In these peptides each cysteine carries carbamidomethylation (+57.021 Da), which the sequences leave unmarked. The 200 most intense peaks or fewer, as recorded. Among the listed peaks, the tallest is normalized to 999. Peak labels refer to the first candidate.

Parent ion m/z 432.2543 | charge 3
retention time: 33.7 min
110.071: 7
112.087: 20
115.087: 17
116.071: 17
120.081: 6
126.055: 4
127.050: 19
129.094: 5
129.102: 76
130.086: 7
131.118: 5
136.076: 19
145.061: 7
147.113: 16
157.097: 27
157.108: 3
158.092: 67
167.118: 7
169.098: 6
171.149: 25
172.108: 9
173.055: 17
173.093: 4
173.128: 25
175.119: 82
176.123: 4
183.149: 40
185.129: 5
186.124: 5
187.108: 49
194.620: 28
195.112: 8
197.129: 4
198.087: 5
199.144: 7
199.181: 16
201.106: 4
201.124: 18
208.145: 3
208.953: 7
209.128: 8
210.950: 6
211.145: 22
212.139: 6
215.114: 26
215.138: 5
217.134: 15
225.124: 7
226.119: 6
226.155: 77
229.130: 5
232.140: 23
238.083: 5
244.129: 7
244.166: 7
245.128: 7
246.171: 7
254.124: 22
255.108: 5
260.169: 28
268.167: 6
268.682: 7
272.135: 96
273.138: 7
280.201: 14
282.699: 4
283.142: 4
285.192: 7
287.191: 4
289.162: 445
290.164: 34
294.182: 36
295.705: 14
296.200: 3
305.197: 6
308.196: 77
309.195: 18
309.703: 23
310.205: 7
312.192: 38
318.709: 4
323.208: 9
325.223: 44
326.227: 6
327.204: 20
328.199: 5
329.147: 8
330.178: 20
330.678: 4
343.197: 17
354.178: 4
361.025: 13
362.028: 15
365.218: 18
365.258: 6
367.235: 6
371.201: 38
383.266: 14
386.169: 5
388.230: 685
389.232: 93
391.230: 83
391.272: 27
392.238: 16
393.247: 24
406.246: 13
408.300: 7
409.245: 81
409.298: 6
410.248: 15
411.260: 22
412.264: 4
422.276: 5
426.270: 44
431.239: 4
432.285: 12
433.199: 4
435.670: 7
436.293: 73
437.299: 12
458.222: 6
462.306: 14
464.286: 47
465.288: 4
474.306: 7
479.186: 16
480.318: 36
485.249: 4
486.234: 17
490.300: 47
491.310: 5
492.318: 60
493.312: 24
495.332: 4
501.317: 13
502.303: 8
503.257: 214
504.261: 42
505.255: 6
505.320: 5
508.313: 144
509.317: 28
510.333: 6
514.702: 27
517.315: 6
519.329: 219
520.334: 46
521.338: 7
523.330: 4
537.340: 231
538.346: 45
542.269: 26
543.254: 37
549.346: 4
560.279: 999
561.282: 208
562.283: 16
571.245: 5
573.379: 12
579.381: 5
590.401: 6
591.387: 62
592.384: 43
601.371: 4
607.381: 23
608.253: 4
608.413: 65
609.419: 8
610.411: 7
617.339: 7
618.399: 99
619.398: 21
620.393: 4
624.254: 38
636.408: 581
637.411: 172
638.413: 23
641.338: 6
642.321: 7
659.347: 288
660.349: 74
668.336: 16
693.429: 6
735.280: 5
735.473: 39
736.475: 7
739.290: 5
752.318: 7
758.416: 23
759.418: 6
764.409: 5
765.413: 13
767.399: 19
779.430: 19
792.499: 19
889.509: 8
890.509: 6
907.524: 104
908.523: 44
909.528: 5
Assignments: 175.119 = y1 +R | 232.140 = y2 +G | 289.162 = y3 +G | 388.230 = y4 +V | 194.620 = y4++ | 503.257 = y5 +D | 560.279 = y6 +G | 659.347 = y7 +V | 330.178 = y7++ | 758.416 = y8 +V | 226.155 = b2 +KP | 323.208 = b3 +P | 436.293 = b4 +I | 537.340 = b5 +T | 636.408 = b6 +V | 318.709 = b6++ | 735.473 = b7 +V | 792.499 = b8 +G | 907.524 = b9 +D | 157.108 = y1-H2O | 158.092 = y1-NH3 | 215.114 = y2-NH3 | 272.135 = y3-NH3 | 371.201 = y4-NH3 | 485.249 = y5-H2O | 486.234 = y5-NH3 | 542.269 = y6-H2O | 543.254 = y6-NH3 | 641.338 = y7-H2O | 642.321 = y7-NH3 | 208.145 = b2-H2O | 209.128 = b2-NH3 | 305.197 = b3-H2O | 519.329 = b5-H2O | 260.169 = b5-H2O++ | 618.399 = b6-H2O | 309.703 = b6-H2O++ | 889.509 = b9-H2O | 408.300 = a4 | 608.413 = a6 | 129.102 = int VG-CO | 145.061 = int GD-CO | 157.097 = int VG | 167.118 = int PP-CO | 171.149 = int VV-CO | 173.055 = int GD | 173.128 = int TV-CO | 183.149 = int PI-CO | 195.112 = int PP | 197.129 = int IT-H2O | 199.144 = int VV | 201.124 = int TV | 211.145 = int PI | 215.138 = int IT | 294.182 = int PIT-H2O | 308.196 = int PPI | 312.192 = int PIT | 329.147 = int GDVG | 409.245 = int PPIT | 411.260 = int PITV | 508.313 = int PPITV | 510.333 = int PITVV | 607.381 = int PPITVV | 112.087 = R-NH3 immonium | 176.123 = y1 iso1 | 273.138 = y3-NH3 iso1 | 290.164 = y3 iso1 | 310.205 = b6-H2O++ iso1 | 330.678 = y7++ iso1 | 389.232 = y4 iso1 | 410.248 = int PPIT iso1 | 412.264 = int PITV iso1 | 437.299 = b4 iso1 | 504.261 = y5 iso1 | 509.317 = int PPITV iso1 | 520.334 = b5-H2O iso1 | 521.338 = b5-H2O iso2 | 538.346 = b5 iso1 | 561.282 = y6 iso1 | 562.283 = y6 iso2 | 609.419 = a6 iso1 | 619.398 = b6-H2O iso1 | 637.411 = b6 iso1 | 638.413 = b6 iso2 | 660.349 = y7 iso1 | 736.475 = b7 iso1 | 759.418 = y8 iso1 | 890.509 = b9-H2O iso1 | 908.523 = b9 iso1 | 909.528 = b9 iso2
Peptide matches: {"KPPITVVGDVGGR": 0.99}
Mass error: +0.5 ppm | Share of listed intensity explained: 81% | Bond coverage: 11 of 12 | Stretches of unproven order: K1-P2

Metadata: Organism: Homo sapiens. The data were collected using HCD fragmentation.